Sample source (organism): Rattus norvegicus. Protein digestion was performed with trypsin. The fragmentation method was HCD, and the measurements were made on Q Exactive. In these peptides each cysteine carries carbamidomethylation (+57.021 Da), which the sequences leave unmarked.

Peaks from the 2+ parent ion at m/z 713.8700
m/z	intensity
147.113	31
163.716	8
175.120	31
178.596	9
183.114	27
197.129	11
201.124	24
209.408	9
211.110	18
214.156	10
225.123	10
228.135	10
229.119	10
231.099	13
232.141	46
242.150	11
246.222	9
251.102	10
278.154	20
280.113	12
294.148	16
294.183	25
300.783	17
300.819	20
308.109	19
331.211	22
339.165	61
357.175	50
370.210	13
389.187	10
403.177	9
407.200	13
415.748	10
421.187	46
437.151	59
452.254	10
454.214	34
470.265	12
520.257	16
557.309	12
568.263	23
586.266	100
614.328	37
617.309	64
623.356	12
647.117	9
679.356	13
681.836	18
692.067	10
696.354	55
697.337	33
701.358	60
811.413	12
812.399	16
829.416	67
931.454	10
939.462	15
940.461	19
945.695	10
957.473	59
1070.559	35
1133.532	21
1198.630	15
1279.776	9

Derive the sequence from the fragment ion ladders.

Precursor: m/z 713.8700; charge: 2+; neutral mass: 1425.725 Da.

y series | from C-terminus | start H2O + H+ (19.018):
y1 175.120: +156.102 = R
y2 232.141: +57.021 = G
y3 331.211: +99.070 = V
y5 557.309: +226.098 = a gap consistent with E + P
y6 614.328: +57.019 = G
y7 701.358: +87.030 = S
y8 829.416: +128.058 = Q
y9 957.473: +128.057 = Q
y10 1070.559: +113.086 = L/I
y11 1198.630: +128.071 = Q
Step from the last y ion to MH+: 228.10 = a gap consistent with D + L/I, or E + V, or M + P, or N + N

b series, reading in from the N-terminus, initial value a proton (1.007):
b2 229.119: +228.112 = a gap consistent with D + L/I, or E + V, or M + P
b3 357.175: +128.056 = Q
b4 470.265: +113.090 = L/I

Partial sequence: {228.112}QLQQSG{226.098}VGR. I and L are not distinguished.

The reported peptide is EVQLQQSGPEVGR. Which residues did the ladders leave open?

EV accounts for the 228.112 gap (calc. 228.111).
PE accounts for the 226.098 gap (calc. 226.095).
Peptide mass: 1425.721 Da (calculated).

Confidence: confident
What each peak is:
m/z 175.120: y1
m/z 201.124: a2
m/z 211.110: b2-H2O
m/z 214.156: internal-QL-CO
m/z 228.135: internal-VQ
m/z 229.119: b2
m/z 232.141: y2
m/z 242.150: internal-QL
m/z 331.211: y3
m/z 339.165: b3-H2O
m/z 357.175: b3
m/z 370.210: internal-QLQ
m/z 452.254: b4-H2O
m/z 470.265: b4
m/z 557.309: y5
m/z 614.328: y6
m/z 701.358: y7
m/z 811.413: y8-H2O
m/z 812.399: y8-NH3
m/z 829.416: y8
m/z 939.462: y9-H2O
m/z 940.461: y9-NH3
m/z 957.473: y9
m/z 1070.559: y10
m/z 1198.630: y11